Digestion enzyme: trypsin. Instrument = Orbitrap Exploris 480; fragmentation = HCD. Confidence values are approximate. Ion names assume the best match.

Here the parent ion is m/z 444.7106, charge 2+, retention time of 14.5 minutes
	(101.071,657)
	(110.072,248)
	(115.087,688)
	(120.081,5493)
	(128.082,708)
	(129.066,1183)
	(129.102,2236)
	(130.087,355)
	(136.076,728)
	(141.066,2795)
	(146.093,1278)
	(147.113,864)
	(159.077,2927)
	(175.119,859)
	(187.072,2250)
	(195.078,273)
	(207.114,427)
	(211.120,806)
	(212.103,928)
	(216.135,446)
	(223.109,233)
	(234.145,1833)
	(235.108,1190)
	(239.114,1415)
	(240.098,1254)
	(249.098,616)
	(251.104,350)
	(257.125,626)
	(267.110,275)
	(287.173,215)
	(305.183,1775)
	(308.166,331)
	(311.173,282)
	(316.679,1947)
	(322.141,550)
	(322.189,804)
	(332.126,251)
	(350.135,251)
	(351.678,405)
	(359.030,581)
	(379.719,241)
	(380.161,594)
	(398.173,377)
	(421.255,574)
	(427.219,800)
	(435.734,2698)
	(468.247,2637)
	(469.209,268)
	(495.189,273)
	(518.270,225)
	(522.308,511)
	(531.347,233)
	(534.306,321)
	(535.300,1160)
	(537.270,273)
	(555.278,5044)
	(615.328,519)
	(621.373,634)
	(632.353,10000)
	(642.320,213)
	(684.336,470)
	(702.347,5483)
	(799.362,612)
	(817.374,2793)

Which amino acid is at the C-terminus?
Lysine, i.e. K.

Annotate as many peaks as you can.
147.113  y(1)
234.145  y(2)
305.183  y(3)
468.247  y(4)
555.278  y(5)
702.347  y(6)
351.678  y(6)++
817.374  y(7)
187.072  b(2)
129.102  y(1)-H2O
130.087  y(1)-NH3
216.135  y(2)-H2O
287.173  y(3)-H2O
537.270  y(5)-H2O
684.336  y(6)-H2O
799.362  y(7)-H2O
159.077  a(2)
207.114  internal-FS-CO
223.109  internal-SY-CO
235.108  internal-FS
251.104  internal-SY
322.141  internal-SYA
332.126  internal-DFS-H2O
350.135  internal-DFS
380.161  internal-FSY-H2O
398.173  internal-FSY
469.209  internal-FSYA
120.081  F immonium
136.076  Y immonium

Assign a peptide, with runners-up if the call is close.
1. ADFSYASK (prob. 99%)

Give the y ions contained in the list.
y1, y2, y3, y4, y5, y6 and y7.

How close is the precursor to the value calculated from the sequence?
That is an error of +4.7 ppm, since the calculated m/z is 444.7085.

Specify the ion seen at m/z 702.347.
m/z 702.347: y(6), the last 6 residues (FSYASK), charge 1+.